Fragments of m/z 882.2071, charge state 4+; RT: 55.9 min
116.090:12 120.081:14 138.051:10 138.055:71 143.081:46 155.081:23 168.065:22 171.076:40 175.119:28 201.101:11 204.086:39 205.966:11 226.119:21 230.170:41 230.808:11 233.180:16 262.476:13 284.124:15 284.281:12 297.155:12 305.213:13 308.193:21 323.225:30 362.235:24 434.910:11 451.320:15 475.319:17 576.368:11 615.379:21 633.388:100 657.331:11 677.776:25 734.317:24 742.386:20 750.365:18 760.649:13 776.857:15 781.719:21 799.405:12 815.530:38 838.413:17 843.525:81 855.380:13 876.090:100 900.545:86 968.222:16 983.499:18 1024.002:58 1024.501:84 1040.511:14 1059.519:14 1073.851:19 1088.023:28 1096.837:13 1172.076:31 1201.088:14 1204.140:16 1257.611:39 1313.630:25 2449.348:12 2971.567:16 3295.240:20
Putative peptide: [TMTpro]-GLTGPIGP[Oxidation]P[Oxidation]GPAGAP[Oxidation]GDK[TMTpro]GESGP[Oxidation]SGP[Oxidation]AGPTGAR
Chance of being right: 10%
Not ruled out: [TMTpro]-GLTGPIGP[Oxidation]P[Oxidation]GPAGAP[Oxidation]GDK[TMTpro]GESGP[Oxidation]SGPAGP[Oxidation]TGAR (10%); [TMTpro]-GLTGPIGP[Oxidation]P[Oxidation]GP[Oxidation]AGAP[Oxidation]GDK[TMTpro]GESGPSGP[Oxidation]AGPTGAR (5%); [TMTpro]-GLTGPIGP[Oxidation]P[Oxidation]GP[Oxidation]AGAP[Oxidation]GDK[TMTpro]GESGPSGPAGP[Oxidation]TGAR (5%); other (70%)
Positional isomers that this scan does not fully resolve.
What each peak is (first sequence):
876.090 → y26^3
633.388 → b4
900.545 → b7
1024.501 → y19^2 isotope
843.525 → b6
1024.002 → y19^2
143.081 → internal-GP[Oxidation]-CO
171.076 → internal-GP[Oxidation]
815.530 → a6
1172.076 → y23^2
175.119 → y1
1088.023 → y21^2
1313.630 → y26^2
362.235 → b1
155.081 → internal-GP
226.119 → internal-GPA
615.379 → b4-H2O
781.719 → y23^3
742.386 → y8
838.413 → y25^3
475.319 → b2
284.124 → internal-GP[Oxidation]P[Oxidation]
1059.519 → y20^2
305.213 → tag ion
799.405 → y9
297.155 → internal-PAGA
576.368 → b3

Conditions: The biological source of the sample is Homo sapiens. The digestion used trypsin. For these measurements the instrument was Orbitrap Exploris 480 and fragmentation was done by HCD.